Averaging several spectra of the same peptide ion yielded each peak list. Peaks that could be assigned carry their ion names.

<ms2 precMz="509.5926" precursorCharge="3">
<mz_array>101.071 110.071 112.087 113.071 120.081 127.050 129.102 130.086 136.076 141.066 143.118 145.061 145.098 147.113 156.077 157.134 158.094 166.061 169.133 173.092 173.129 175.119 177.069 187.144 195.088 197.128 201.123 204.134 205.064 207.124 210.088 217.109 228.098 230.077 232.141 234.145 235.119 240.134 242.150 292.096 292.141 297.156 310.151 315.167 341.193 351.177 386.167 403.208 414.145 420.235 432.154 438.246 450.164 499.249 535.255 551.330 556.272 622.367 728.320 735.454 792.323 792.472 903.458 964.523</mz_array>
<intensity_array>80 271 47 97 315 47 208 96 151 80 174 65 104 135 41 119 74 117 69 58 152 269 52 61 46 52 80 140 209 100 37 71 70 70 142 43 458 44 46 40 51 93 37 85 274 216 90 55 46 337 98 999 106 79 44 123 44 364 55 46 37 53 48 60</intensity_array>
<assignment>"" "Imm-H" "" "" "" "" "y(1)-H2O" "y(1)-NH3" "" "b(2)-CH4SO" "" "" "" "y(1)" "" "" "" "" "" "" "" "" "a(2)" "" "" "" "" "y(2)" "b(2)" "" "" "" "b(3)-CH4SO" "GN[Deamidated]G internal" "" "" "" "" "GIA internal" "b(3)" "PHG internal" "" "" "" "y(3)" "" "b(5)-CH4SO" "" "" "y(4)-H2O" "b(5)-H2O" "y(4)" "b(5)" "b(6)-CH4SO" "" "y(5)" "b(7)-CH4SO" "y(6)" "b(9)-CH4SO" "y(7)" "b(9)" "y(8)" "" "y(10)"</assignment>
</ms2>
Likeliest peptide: M[Oxidation]GSTGIGN[Deamidated]GIAIPHGK - 99%
Chemical formula: C64H107N19O22S | Explained intensity: 53% | Bonds covered: 12 of 15 | Organism: Escherichia coli | Order not shown by the fragments: M1-G2, T4-G5, G7-N8

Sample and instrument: Organism of origin: Escherichia coli. Ions fragmented via HCD.